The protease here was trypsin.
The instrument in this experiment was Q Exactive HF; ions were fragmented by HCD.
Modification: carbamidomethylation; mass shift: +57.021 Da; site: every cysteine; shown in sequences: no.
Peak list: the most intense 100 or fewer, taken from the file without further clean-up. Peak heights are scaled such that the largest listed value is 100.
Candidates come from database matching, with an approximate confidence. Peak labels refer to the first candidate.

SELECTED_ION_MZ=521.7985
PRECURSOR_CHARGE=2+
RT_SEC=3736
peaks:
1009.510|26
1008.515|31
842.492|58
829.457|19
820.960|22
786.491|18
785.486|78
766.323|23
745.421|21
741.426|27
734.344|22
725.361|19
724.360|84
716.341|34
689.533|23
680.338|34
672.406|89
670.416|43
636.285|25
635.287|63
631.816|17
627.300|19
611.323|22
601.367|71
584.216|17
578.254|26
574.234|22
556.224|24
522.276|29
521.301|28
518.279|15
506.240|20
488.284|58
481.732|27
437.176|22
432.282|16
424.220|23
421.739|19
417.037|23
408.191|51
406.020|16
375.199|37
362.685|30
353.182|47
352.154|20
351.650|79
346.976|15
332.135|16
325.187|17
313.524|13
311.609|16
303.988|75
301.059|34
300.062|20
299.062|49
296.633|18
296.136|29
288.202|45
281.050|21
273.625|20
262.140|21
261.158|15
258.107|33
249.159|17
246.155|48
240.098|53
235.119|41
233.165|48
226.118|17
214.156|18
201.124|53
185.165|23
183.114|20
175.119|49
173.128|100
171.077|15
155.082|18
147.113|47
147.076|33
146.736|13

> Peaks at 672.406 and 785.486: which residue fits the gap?
Gap: 113.080 | Match: leucine or isoleucine (L/I) | Residue mass: 113.084

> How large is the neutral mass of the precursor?
In daltons, 1041.582, from (m/z − 1.00728) × 2.

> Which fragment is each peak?
y6 at 672.406; y7 at 785.486; y5 at 601.367; y4 at 488.284; b2-H2O at 240.098; y1 at 175.119; y2 at 246.155; b3-H2O at 353.182; y3 at 375.199; b2 at 258.107; b4-H2O at 424.220; y7 isotope at 786.491

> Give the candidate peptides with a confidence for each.
#1 EQLALLEAR [very strong, 99%]